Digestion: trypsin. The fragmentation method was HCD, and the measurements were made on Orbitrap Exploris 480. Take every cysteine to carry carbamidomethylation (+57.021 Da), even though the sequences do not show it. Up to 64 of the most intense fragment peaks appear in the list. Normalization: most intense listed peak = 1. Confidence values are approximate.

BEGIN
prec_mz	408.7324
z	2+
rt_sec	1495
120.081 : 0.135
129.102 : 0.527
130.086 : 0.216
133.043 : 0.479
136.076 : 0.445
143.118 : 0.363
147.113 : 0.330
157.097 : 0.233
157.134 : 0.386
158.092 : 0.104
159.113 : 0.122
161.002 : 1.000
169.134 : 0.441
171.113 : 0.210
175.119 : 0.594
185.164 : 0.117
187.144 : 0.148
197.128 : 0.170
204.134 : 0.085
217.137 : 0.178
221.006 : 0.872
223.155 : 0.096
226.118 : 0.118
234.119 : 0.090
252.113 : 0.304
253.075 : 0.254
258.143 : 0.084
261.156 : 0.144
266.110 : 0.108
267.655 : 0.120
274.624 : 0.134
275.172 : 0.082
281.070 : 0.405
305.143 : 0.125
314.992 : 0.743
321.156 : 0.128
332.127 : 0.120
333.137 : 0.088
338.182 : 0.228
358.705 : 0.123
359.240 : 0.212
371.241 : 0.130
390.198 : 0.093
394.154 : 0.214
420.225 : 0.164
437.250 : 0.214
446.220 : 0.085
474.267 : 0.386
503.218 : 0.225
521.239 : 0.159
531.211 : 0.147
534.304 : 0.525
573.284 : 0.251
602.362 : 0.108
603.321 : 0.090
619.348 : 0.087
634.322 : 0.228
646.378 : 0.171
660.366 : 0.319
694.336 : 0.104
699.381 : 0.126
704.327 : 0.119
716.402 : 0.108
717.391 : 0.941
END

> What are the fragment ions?
129.102 [a2], 157.097 [b2], 158.092 [y1-NH3], 175.119 [y1], 226.118 [b3-H2O], 359.240 [y3], 474.267 [y4], 660.366 [y6], 699.381 [y7-H2O], 717.391 [y7]

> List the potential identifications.
VGSVDIAR
Confidence: almost certain

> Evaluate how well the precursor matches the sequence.
Calculated m/z: 408.7323; error: +0.2 ppm.

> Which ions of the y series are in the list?
y1, y3, y4, y6 and y7.